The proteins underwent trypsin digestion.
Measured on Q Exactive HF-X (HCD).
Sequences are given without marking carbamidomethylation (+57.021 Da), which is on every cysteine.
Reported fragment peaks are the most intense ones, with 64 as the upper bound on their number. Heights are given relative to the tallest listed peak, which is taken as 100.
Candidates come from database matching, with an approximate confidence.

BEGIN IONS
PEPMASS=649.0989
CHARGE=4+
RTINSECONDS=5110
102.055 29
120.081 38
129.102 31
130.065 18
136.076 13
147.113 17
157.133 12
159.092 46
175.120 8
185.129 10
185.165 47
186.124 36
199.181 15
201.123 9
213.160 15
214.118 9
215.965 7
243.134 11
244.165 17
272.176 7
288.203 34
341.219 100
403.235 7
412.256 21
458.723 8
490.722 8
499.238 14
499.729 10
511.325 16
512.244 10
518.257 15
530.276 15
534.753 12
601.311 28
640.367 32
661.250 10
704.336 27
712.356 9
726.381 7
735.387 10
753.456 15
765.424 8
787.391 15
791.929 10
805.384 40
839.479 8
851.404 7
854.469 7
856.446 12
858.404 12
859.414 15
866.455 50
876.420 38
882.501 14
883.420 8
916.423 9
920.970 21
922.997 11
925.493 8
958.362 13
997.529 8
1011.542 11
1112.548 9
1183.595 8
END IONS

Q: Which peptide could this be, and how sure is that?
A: CKAAVAWEAGKPLSIEEIEVAPPK, probability 99%

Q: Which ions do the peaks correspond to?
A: 341.219: y3, 159.092: imm. W, 640.367: y6, 129.102: y1-H2O, 102.055: imm. E, 601.311: b6, 412.256: y4, 920.970: b17²⁺, 147.113: y1, 244.165: y2, 511.325: y5, 787.391: b7, 753.456: y7, 530.276: b5, 882.501: y8, 856.446: b16²⁺, 1011.542: y9, 735.387: b14²⁺, 791.929: b15²⁺, 916.423: b8, 839.479: y16²⁺, 458.723: b8²⁺, 726.381: b14-H2O²⁺
Likely also present: FAGHWLGNNAATWDDLR [z=3] - 175.120: y1, 288.203: y2, 518.257: y4, 704.336: y5, 712.356: b6, 805.384: y6, 876.420: y7, 883.420: b8